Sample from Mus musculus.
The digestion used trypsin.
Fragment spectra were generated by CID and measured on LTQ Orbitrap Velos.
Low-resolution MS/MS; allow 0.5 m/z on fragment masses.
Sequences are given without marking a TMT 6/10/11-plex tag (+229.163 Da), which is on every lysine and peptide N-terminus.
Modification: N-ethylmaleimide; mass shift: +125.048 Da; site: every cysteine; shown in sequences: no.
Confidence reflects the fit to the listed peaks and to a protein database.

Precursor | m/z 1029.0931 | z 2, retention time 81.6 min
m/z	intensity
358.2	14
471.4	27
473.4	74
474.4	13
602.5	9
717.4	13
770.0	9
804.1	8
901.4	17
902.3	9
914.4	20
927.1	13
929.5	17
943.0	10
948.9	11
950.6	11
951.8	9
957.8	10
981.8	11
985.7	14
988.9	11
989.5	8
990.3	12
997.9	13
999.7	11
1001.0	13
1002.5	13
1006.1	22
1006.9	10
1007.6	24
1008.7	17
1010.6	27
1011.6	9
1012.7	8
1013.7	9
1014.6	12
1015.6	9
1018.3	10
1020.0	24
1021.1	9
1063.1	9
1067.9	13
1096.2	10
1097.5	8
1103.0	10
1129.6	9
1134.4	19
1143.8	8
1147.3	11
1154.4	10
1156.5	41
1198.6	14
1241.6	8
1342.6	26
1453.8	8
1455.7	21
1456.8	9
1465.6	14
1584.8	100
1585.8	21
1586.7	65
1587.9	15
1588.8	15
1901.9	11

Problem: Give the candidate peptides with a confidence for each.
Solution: GALPSGTTIEWLEPK
Assignment confidence: 0.99
Runners-up: nothing close

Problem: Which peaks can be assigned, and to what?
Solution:
b2 or y1-H2O: 358.2
b3: 471.4
y2: 473.4
y2 isotope: 474.4
y5: 901.4
y5 isotope: 902.3
b8: 914.4
parent-H2O++: 1020.0
y7: 1143.8
b10: 1156.5
b11: 1342.6
b12: 1455.7
b12 isotope: 1456.8
b13: 1584.8
b13 isotope: 1585.8
y12: 1586.7
y12 isotope: 1587.9

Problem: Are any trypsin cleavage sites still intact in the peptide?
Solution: It has none.

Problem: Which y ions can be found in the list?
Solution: y2, y5, y7 and y12.

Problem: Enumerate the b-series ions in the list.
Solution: b3, b8, b10, b11, b12 and b13.

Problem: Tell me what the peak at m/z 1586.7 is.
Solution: It is y12 at m/z 1586.7: the last 12 residues (PSGTTIEWLEPK), charge 1+.